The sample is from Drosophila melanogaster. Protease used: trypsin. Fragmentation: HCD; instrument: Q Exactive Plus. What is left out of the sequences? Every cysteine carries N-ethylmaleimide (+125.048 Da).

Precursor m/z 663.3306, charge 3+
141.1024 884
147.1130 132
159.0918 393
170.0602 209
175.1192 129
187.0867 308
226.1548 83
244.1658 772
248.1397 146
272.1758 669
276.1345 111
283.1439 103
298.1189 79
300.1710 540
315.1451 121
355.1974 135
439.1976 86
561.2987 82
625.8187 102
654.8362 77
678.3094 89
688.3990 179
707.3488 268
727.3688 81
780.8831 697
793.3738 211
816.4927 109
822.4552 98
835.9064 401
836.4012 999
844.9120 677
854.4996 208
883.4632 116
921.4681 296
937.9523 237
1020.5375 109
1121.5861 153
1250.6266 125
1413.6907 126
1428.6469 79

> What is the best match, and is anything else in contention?
LWQFYETVKEYQEPK (99%)

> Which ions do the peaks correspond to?
147.11	y1
159.09	imm W
226.15	y2-H2O
244.17	y2
248.14	int. QF-CO
272.18	a2
276.13	int. QF
300.17	b2
315.15	int. WQ
355.20	y3-H2O
439.20	int. QFY
561.30	y9^2+
625.82	y10^2+
707.35	y11^2+
780.88	y12^2+
793.37	y6
835.91	y13-H2O^2+
836.40	y13-NH3^2+
844.91	y13^2+
921.47	y7
937.95	y14^2+
1020.54	y8
1121.59	y9
1250.63	y10
1413.69	y11

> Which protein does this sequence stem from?
FI03643p (polybromo-RA, B7FNJ0), residues 671 to 685; the same sequence is also encoded elsewhere (other genes: 1).

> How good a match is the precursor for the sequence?
Calc. m/z 663.3315, error -1.4 ppm.

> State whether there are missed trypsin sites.
Missed sites: 1, after K9.